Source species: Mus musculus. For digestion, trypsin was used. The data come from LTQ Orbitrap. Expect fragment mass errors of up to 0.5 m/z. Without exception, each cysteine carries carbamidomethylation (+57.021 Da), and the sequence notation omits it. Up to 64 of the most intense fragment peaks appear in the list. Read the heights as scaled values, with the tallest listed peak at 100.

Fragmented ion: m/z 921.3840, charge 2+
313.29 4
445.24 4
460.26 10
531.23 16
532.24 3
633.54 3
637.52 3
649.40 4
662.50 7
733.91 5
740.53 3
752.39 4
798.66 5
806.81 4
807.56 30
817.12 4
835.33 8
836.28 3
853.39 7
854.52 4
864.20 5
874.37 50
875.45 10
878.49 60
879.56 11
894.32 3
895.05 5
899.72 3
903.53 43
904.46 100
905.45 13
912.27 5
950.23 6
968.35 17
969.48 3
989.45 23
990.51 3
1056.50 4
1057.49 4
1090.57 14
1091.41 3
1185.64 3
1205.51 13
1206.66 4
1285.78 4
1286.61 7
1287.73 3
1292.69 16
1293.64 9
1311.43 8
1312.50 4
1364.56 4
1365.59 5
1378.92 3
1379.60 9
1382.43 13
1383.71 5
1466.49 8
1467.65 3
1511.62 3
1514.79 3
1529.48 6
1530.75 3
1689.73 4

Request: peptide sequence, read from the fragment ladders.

The precursor ion at m/z 921.3840 carries charge 2+, so its neutral mass is 1840.753 Da.

y-ion ladder, read starting at the C-terminus, from H2O plus a proton (19.018):
y2 313.29: +294.27 = possibly F + F, or F + M(+15.99), or M + Y, or M(+15.99) + M(+15.99)
y3 460.26: +146.97 = F
y4 531.23: +70.97 = A
y5 662.50: +131.27 = M
y7 874.37: +211.87 = possibly D + P, or L/I + V
y8 989.45: +115.08 = D
y9 1090.57: +101.12 = T
y10 1205.51: +114.94 = D
y11 1292.69: +87.18 = S
y12 1379.60: +86.91 = S
y13 1466.49: +86.89 = S
Gap from the last y ion to MH+: 375.27 = a gap, not read here

From the N-terminus, the b series, with one proton (1.007) as its origin:
b? 752.39: +751.38 = a gap, not read here
b? 853.39: +101.00 = T
b? 968.35: +114.96 = D
b? 1311.43: +343.08 = a gap, not read here
b? 1382.43: +71.00 = A
b? 1529.48: +147.05 = F
b? 1689.73: +160.25 = C(+57.02)
Whole peptide (MH+, less water) minus the last b ion: 134.02 = a gap, not read here

From these steps alone: <375.27>SSSDTD<211.87>MAFC<134.02>.

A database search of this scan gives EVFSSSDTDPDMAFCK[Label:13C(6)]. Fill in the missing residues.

EVF accounts for the 375.27 gap (calc. 375.179).
PD accounts for the 211.87 gap (calc. 212.080).
K[Label:13C(6)] accounts for the 134.02 gap (calc. 134.115).
Peptide mass: 1840.759 Da (calculated).

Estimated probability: 0.99
Matched peaks: 313.29 -> y2, 445.24 -> b4-H2O, 460.26 -> y3, 531.23 -> y4, 662.50 -> y5, 733.91 -> y13^2+, 752.39 -> b7, 807.56 -> y14^2+, 835.33 -> b8-H2O, 836.28 -> b8-H2O isotope, 853.39 -> b8, 854.52 -> b8 isotope, 874.37 -> y7, 875.45 -> y7 isotope, 968.35 -> b9, 969.48 -> b9 isotope, 989.45 -> y8, 990.51 -> y8 isotope, 1090.57 -> y9, 1091.41 -> y9 isotope, 1205.51 -> y10, 1206.66 -> y10 isotope, 1292.69 -> y11, 1293.64 -> y11 isotope, 1311.43 -> b12, 1312.50 -> b12 isotope, 1364.56 -> b13-H2O, 1379.60 -> y12, 1382.43 -> b13, 1466.49 -> y13, 1467.65 -> y13 isotope, 1511.62 -> b14-H2O, 1529.48 -> b14, 1689.73 -> b15